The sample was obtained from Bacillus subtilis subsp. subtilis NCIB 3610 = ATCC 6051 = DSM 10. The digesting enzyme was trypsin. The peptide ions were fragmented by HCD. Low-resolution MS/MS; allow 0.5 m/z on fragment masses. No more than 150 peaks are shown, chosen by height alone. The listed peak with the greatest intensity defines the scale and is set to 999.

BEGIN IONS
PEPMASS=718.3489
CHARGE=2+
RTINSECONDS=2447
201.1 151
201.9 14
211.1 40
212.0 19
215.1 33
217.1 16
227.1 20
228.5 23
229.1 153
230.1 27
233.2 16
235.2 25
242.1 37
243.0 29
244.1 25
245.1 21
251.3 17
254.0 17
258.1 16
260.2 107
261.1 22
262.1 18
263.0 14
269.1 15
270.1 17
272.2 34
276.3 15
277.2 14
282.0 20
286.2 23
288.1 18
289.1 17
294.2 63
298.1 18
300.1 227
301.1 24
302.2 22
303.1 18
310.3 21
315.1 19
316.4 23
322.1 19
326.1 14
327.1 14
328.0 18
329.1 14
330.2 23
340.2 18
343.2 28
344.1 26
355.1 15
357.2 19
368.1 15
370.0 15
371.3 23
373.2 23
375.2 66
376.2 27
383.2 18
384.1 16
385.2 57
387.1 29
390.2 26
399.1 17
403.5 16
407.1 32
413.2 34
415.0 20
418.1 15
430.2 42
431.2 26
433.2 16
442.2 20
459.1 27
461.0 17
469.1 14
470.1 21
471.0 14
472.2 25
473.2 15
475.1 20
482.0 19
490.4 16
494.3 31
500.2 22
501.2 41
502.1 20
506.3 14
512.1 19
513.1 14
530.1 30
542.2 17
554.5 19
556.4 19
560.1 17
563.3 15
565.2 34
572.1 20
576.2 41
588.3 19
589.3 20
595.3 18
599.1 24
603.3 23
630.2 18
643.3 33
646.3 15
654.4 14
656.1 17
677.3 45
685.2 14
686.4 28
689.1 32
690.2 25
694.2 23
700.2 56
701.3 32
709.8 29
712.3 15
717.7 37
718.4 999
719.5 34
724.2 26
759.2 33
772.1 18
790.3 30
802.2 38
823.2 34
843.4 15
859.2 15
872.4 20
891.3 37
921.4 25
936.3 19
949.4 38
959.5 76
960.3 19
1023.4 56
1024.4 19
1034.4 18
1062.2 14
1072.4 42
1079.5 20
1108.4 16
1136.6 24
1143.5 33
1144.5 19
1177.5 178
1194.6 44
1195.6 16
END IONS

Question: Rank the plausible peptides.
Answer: AAVDGMTLTWQDK
Probability correct: 0.99

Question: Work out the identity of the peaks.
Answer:
- y3, 390.2
- y4, 576.2
- y5, 677.3
- y6, 790.3
- y7, 891.3
- y9, 1079.5
- y10, 1194.6
- b3, 242.1
- b4, 357.2
- b7, 646.3
- b8, 759.2
- y10-NH3, 1177.5
- y10+i, 1195.6

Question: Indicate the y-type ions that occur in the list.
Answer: y3, y4, y5, y6, y7, y9 and y10.

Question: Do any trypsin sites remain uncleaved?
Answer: The peptide contains none.